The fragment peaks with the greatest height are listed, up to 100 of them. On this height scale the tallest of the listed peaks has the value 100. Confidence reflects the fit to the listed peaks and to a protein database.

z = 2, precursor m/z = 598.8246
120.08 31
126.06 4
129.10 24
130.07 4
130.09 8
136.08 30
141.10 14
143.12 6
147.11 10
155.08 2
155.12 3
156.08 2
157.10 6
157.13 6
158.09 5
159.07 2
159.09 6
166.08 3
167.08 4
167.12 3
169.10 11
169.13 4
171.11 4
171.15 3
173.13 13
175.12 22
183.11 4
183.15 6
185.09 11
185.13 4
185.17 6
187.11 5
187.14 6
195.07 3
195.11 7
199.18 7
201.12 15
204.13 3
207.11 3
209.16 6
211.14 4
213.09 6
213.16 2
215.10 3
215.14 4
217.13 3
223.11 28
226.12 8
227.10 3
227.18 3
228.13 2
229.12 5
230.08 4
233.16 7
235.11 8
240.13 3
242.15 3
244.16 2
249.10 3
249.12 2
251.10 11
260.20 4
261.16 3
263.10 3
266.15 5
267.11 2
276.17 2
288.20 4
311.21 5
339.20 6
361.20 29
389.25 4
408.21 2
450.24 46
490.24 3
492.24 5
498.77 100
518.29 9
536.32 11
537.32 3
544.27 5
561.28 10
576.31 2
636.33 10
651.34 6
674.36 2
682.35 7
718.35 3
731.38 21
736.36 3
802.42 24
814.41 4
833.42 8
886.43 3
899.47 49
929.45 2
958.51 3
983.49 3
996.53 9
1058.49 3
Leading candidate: LSPPAGLAEWR
Confidence: 99%
Precursor error: -0.3 ppm
Cleavages seen: 9 of 10
Source protein: Acyl-coenzyme A diphosphatase NUDT19 (Nudt19, P11930)
Position in protein: 138-148
Taxon: Mus musculus
Peptide ends: one end was not made by the enzyme
Identified fragments:
| m/z | ion |
|---|---|
| 498.77 | y9^2 |
| 899.47 | y8 |
| 450.24 | y8^2 |
| 361.20 | y2 |
| 802.42 | y7 |
| 175.12 | y1 |
| 731.38 | y6 |
| 201.12 | b2 |
| 141.10 | int(PA-28) |
| 173.13 | a2 |
| 169.10 | int(PA) |
| 185.09 | int(SP) |
| 561.28 | y4 |
| 996.53 | y9 |
| 226.12 | int(PAG) |
| 195.11 | int(PP) |
| 159.09 | imm W |
| 143.12 | int(GL-28) |
| 339.20 | int(PAGL) |
| 157.10 | int(SP-28) |
| 157.13 | int(LA-28) |
| 158.09 | y1-17 |
| 266.15 | int(PPA) |
| 167.08 | int(SP-18) |
| 185.13 | int(LA) |
| 171.11 | int(GL) |
| 183.11 | b2-18 |
| 242.15 | int(AGL) |
| 167.12 | int(PP-28) |
| 490.24 | y3 |
| 674.36 | y5 |

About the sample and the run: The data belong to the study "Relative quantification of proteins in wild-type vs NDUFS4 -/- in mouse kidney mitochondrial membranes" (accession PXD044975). Derived from Mus musculus. Conditions of this sample: material: kidney mitochondrial membranes; genotype: wild type; health: healthy; time: age 4-5 weeks. Proteolysis: trypsin. Mass spectrometer Q Exactive HF, fragmentation HCD.